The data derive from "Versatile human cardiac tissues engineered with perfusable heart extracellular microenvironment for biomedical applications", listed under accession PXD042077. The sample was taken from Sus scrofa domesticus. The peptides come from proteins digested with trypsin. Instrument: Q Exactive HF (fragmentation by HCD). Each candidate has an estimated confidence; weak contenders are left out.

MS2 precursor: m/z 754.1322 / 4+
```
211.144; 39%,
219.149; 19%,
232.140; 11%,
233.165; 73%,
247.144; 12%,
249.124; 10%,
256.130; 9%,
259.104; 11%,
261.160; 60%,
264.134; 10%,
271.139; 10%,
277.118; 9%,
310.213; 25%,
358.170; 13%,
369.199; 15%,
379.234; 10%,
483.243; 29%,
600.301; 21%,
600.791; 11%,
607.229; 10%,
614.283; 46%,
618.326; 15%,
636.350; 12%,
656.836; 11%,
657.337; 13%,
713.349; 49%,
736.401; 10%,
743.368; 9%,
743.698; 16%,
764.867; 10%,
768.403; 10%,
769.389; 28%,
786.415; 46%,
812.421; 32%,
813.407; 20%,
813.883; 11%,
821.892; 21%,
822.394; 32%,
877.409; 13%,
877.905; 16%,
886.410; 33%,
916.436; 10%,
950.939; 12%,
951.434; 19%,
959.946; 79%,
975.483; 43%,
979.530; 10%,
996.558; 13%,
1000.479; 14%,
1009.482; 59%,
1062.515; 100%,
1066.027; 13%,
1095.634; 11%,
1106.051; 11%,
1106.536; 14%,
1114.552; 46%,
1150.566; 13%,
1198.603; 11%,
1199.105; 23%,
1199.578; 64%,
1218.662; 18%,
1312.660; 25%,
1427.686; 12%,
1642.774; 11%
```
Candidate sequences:
1) IFVGNSPAPIVFENTDLHSYVVMNHGR (prob. 0.99)
Modifications: none; Chemical formula: C136H205N37O39S; Precursor error: +2.7 ppm; Matched intensity: 88%; Bond coverage: 20 of 26; Precursor neutral mass: 3012.500 Da; Order not fixed by the main ion series: I1-F2, V3-S6, P7-A8, G26-R27
Matched peaks: y2+ at 232.140 | y3+ at 369.199 | y4+ at 483.243 | y5+ at 614.283 | y6+ at 713.349 | y7+ at 812.421 | y8+ at 975.483 | y9+ at 1062.515 | y10+ at 1199.578 | y11+ at 1312.660 | y11++ at 656.836 | y12+ at 1427.686 | y13++ at 764.867 | y14+ at 1642.774 | y14++ at 821.892 | y15++ at 886.410 | y16++ at 959.946 | y17++ at 1009.482 | y18++ at 1066.027 | y19++ at 1114.552 | y19+++ at 743.368 | y21++ at 1198.603 | b2+ at 261.160 | b6+ at 618.326 | b8+ at 786.415 | b10+ at 996.558 | y15-H2O++ at 877.409 | y15-NH3++ at 877.905 | y16-H2O++ at 950.939 | y16-NH3++ at 951.434 | y17-H2O++ at 1000.479 | b8-H2O+ at 768.403 | b8-NH3+ at 769.389 | b10-NH3+ at 979.530 | a2+ at 233.165 | internal PI at 211.144 | internal FV-CO at 219.149 | internal FV at 247.144 | internal FE-CO at 249.124 | internal SPA at 256.130 | internal GNS at 259.104 | internal VGN at 271.139 | internal FE at 277.118 | internal PIV at 310.213 | internal VGNS at 358.170 | internal PAPI at 379.234 | y11++ M+1 at 657.337 | y19+++ M+1 at 743.698 | y14++ M+1 at 822.394 | y21++ M+1 at 1199.105